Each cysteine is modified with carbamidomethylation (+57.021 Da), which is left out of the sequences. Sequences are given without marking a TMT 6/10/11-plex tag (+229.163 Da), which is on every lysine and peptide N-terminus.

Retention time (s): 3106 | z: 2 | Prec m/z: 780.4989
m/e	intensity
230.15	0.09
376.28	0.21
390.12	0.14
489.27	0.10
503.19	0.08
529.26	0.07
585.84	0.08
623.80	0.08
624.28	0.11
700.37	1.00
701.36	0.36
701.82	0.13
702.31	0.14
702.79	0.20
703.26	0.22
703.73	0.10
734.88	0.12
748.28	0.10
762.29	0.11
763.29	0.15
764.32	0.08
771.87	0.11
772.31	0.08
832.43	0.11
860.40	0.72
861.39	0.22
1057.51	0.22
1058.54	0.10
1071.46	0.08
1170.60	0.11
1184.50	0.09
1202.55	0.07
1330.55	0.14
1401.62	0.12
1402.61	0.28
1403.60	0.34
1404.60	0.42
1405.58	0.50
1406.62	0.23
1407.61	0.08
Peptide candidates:
#1 CIKPNLK	0.95
Modifications: only the fixed ones; Monoisotopic mass: 1558.9838 Da; Intensity explained: 48%; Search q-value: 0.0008
Explained peaks:
  376.28 y1
  390.12 b1
  489.27 y2
  503.19 b2
  529.26 y5²⁺
  585.84 y6²⁺
  700.37 y4
  701.36 y4 M+1
  832.43 a3
  860.40 b3
  861.39 b3 M+1
  1057.51 y5
  1058.54 y5 M+1
  1071.46 b5
  1170.60 y6
  1184.50 b6

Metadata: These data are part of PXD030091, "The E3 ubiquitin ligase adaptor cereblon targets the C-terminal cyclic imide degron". Species listed for the study: Homo sapiens and Bos taurus. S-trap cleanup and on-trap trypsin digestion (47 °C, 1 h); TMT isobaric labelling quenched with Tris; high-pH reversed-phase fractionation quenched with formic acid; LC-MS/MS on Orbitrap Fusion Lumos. Sample details: strain: MM.1S; material: cells. The sample was digested using trypsin. Mass spectrometer Orbitrap Fusion Lumos, fragmentation CID. Fragments were measured at unit resolution, so match them within 0.5 m/z.